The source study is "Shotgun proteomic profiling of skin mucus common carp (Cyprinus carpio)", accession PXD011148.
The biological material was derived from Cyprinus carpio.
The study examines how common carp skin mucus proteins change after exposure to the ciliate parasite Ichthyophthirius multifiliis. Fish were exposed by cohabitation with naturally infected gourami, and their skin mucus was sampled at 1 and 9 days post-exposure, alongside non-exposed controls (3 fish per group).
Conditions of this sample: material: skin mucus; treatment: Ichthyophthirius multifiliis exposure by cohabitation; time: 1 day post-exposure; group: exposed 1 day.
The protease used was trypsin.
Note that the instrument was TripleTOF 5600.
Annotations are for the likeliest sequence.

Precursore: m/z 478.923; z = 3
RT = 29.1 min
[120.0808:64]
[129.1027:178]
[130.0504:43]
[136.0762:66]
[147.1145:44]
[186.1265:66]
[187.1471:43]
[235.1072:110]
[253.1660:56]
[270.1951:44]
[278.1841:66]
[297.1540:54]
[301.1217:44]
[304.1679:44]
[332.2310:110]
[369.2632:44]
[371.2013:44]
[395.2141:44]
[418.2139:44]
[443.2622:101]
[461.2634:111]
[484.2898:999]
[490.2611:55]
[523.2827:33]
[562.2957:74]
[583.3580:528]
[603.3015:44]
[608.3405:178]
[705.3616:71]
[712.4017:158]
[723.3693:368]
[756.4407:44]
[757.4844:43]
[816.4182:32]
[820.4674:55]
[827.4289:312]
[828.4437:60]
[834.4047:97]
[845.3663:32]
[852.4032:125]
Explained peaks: immonium F at 120.0808, y1-H2O at 129.1027, y1 at 147.1145, GK internal at 186.1265, b2-NH3 at 253.1660, b2 at 270.1951, y3 at 332.2310, b3 at 369.2632, y4-H2O at 443.2622, b4 at 484.2898, b5 at 583.3580, y5 at 608.3405, y6-H2O at 705.3616, b6 at 712.4017, y6 at 723.3693, b7 at 827.4289, y7-H2O at 834.4047, y7 at 852.4032
Best match: LRVDVEDFEGKK (secure, 99%)
Elemental formula: C63H103N17O21
Theoretical neutral mass: 1433.7514 Da
Intensity explained: 75%
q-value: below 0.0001
Observed mass: 1433.747 Da
Stretches of unproven order: L1-R2, F8-E9, G10-K11